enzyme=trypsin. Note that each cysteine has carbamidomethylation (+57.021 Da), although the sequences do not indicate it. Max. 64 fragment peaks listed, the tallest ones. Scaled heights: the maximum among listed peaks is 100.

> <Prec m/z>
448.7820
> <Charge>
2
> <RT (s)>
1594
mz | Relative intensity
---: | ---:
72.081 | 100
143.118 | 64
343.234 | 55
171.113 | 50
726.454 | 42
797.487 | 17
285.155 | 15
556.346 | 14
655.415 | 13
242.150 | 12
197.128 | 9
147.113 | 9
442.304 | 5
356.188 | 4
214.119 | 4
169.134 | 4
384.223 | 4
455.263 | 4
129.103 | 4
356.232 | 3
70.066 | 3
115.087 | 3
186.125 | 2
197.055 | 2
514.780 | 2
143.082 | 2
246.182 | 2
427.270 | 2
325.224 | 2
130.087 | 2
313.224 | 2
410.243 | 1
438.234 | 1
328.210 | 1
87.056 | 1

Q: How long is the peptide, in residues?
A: The peptide has 9 residues.

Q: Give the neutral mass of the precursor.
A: 895.549 Da, calculated as (m/z − 1.00728) × 2.

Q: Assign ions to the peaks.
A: 70.07 [immonium P], 72.08 [immonium V], 87.06 [immonium N], 115.09 [int AA-CO], 129.10 [y1-H2O], 130.09 [y1-NH3], 143.08 [int AA], 143.12 [a2], 147.11 [y1], 169.13 [int VP-CO], 171.11 [b2], 186.13 [int VN-CO], 197.13 [int VP], 214.12 [int VN], 242.15 [b3], 246.18 [y2], 285.16 [int AVN], 325.22 [y3-H2O], 328.21 [y6++], 343.23 [y3], 384.22 [int AVNV], 410.24 [int VNVP], 438.23 [b5-NH3], 442.30 [y4], 455.26 [b5], 556.35 [y5], 655.42 [y6], 726.45 [y7], 797.49 [y8]

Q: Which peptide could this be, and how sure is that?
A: VAAVNVPVK
Reliability: 99%